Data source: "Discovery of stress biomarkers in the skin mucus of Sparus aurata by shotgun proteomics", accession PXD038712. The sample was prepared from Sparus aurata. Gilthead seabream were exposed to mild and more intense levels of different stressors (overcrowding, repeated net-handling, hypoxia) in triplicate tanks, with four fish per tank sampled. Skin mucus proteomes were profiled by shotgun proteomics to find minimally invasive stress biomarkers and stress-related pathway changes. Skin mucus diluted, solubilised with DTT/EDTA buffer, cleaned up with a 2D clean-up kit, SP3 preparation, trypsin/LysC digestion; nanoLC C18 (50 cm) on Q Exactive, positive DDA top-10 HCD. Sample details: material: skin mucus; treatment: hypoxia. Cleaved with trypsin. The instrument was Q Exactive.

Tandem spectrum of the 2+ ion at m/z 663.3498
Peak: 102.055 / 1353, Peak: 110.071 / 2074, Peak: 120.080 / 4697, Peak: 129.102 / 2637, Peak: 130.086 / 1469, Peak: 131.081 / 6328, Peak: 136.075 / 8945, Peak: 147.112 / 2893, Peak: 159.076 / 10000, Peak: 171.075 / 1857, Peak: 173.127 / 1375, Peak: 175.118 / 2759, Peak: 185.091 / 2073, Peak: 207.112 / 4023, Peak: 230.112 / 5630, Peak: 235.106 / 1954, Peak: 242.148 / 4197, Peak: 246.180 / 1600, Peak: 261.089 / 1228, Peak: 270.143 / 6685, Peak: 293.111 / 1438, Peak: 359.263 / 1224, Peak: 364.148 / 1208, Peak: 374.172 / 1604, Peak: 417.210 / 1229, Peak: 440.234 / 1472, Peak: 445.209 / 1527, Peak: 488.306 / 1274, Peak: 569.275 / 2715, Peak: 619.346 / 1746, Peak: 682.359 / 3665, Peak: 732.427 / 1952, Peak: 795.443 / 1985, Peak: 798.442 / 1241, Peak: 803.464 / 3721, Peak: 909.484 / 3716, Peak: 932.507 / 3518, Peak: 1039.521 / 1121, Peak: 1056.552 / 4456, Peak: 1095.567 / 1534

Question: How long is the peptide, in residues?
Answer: Residues: 11.

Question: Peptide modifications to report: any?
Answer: Yes, modified as follows: acetylation on the N-terminus.

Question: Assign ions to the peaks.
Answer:
Imm-E	102.06
Imm-H	110.07
Imm-F	120.08
b2	171.08
y1	175.12
a3	242.15
b3	270.14
b4	417.21
y3	440.23
y4	569.28
y5	682.36
y6	795.44
y7	909.48
y8-NH3	1039.52
y8	1056.55

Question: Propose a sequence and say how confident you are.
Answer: [Acetyl]-GAVFNLLEQHR - secure, 99%
Further peaks fit a co-eluting peptide: SAAYEALMEIVK, charge 2, m/z 662.84; its peaks: y1 147.11, b2 159.08, b3 230.11, y2 246.18, y3 359.26, y4 488.31, y5 619.35, y6 732.43, y7 803.46, y8 932.51, y9 1095.57